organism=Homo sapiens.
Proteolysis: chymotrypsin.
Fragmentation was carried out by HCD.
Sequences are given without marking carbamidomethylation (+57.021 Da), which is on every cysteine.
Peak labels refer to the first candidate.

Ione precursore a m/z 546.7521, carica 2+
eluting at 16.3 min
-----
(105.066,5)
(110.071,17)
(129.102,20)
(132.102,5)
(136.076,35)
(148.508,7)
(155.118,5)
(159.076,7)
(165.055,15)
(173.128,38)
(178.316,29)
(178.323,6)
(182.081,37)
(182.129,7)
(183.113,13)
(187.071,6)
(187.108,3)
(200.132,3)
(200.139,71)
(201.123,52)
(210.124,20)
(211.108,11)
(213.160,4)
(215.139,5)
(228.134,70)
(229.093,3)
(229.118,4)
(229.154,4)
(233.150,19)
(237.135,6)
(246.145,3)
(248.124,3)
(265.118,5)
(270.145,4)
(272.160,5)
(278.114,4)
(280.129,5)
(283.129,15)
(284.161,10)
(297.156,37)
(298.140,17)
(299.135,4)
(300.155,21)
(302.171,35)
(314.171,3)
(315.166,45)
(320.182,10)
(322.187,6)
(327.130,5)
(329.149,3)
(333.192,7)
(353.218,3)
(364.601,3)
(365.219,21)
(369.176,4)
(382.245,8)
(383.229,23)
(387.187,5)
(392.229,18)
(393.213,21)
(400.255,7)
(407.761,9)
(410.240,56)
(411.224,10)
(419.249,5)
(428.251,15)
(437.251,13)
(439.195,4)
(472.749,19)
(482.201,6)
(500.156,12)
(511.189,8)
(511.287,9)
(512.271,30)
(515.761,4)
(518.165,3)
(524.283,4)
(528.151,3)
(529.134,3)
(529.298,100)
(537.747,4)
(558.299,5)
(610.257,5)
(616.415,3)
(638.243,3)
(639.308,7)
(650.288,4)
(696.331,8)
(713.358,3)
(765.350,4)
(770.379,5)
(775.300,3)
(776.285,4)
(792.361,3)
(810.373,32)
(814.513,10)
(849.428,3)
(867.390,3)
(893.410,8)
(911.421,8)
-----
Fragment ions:
182.081 → y1 +Y
283.129 → y2 +T
201.123 → b2 +SL
437.251 → b4 +VH
524.283 → b5 +S
639.308 → b6 +D
696.331 → b7 +G
810.373 → b8 +N
911.421 → b9 +T
265.118 → y2-H2O
638.243 → y6-H2O
775.300 → y7-H2O
776.285 → y7-NH3
183.113 → b2-H2O
792.361 → b8-H2O
893.410 → b9-H2O
173.128 → a2
537.747 → precursor-H2O++
439.195 → internal VHSD
110.071 → imm(H)
136.076 → imm(Y)
Leading candidate: SLVHSDGNTY (0.99)
Formula: C46H69N13O18
Calculated mass: 1091.4884 Da
Precursor error: +1.2 ppm
Backbone bonds with an ion: 7 of 9
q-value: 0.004
Observed mass: 1091.490 Da
Specificity: one end was not made by the enzyme